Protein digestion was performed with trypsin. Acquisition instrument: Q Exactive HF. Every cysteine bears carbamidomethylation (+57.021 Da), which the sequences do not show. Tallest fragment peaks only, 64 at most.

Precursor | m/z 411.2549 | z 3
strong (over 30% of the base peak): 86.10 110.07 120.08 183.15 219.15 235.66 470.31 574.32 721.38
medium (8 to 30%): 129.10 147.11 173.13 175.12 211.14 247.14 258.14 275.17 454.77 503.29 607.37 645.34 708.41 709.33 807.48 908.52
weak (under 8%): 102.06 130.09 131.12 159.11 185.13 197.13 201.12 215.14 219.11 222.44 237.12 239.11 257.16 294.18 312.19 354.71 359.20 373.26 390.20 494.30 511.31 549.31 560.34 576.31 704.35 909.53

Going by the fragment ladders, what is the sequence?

The precursor appears at m/z 411.2549 with charge 3+; its neutral mass is 1230.743 Da.

y ladder as read from the C-terminus, with water plus a proton (19.018) as the base:
y1 175.12: +156.10 = R
y3 373.26: +198.14 = a mass that would fit V + V
y4 470.31: +97.05 = P
y5 607.37: +137.06 = H
y6 708.41: +101.04 = T
y7 807.48: +99.07 = V
y8 908.52: +101.04 = T
From: last y ion; to: whole peptide (MH+); difference: 323.23 = a gap, left open

From these steps alone: (323.23 Da)TVTHP(198.14 Da)R.

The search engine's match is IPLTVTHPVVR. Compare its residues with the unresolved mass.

IPL weighs 323.221, for the gap of 323.23.
VV weighs 198.137, for the gap of 198.14.
Whole peptide: calculated 1230.745 Da, measured 1230.743.

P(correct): 99%
Fragment matches: L/I immonium (86.10) | H immonium (110.07) | internal TV-CO (173.13) | y1 (175.12) | a2 (183.15) | internal PV (197.13) | internal TV (201.12) | b2 (211.14) | internal LT (215.14) | y4^2 (235.66) | internal TH (239.11) | y2-NH3 (257.16) | internal PLT-H2O (294.18) | internal PLT (312.19) | y6^2 (354.71) | y3 (373.26) | y8^2 (454.77) | y4 (470.31) | y9^2 (511.31) | y5 (607.37) | y6 (708.41) | y7 (807.48) | y8 (908.52)